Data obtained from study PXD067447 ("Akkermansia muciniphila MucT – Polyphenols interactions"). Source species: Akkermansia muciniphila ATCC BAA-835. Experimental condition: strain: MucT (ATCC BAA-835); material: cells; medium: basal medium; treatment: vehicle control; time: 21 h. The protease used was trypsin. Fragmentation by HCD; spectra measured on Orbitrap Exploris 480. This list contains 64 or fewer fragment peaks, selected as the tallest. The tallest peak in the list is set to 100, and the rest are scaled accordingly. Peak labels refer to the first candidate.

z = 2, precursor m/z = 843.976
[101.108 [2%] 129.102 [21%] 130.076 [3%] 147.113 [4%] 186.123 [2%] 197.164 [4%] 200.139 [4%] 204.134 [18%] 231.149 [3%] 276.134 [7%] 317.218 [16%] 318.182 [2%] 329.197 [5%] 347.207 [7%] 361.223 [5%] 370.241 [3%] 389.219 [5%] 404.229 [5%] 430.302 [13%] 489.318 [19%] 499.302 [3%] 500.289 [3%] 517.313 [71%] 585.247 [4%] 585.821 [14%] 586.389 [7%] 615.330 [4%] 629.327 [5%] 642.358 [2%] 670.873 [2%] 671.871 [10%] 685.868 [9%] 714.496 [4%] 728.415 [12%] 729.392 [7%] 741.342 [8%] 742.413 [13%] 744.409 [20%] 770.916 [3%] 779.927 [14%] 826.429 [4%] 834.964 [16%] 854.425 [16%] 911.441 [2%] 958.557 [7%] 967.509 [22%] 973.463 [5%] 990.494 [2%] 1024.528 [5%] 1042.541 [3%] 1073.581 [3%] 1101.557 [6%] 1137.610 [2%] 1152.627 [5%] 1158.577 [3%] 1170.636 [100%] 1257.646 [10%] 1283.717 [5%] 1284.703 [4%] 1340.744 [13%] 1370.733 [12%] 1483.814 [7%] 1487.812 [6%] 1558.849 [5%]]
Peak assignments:
147.113: y1 +K
204.134: y2 +G
317.218: y3 +I
430.302: y4 +L
586.389: y6 +GV
958.557: y9 +DEK
1073.581: y10 +D
1170.636: y11 +P
585.821: y11²⁺
1283.717: y12 +L
642.358: y12²⁺
1340.744: y13 +G
670.873: y13²⁺
1487.812: y14 +F
744.409: y14²⁺
1558.849: y15 +A
779.927: y15²⁺
200.139: b2 +KA
347.207: b3 +F
404.229: b4 +G
517.313: b5 +L
729.392: b7 +PD
973.463: b9 +DE
1101.557: b10 +K
1158.577: b11 +G
1257.646: b12 +V
629.327: b12²⁺
1370.733: b13 +L
685.868: b13²⁺
1483.814: b14 +I
742.413: b14²⁺
770.916: b15²⁺ +G
129.102: y1-H2O
186.123: y2-H2O
1152.627: y11-H2O
329.197: b3-H2O
499.302: b5-H2O
500.289: b5-NH3
101.108: a1
489.318: a5
834.964: parent-H2O²⁺
276.134: internal-AFG
318.182: internal-FGL
389.219: internal-AFGL
585.247: internal-PDDEK
Proposed peptide: KAFGLPDDEKGVLIGK [99%]
Modified residues: none
Monoisotopic mass: 1685.9352 Da
Share of listed intensity explained: 81%
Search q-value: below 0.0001
Protein match: 2-alkenal reductase (Amuc_0669, B2UPX1)
Neutral mass: 1685.937 Da
Order taken from the database: D8-E9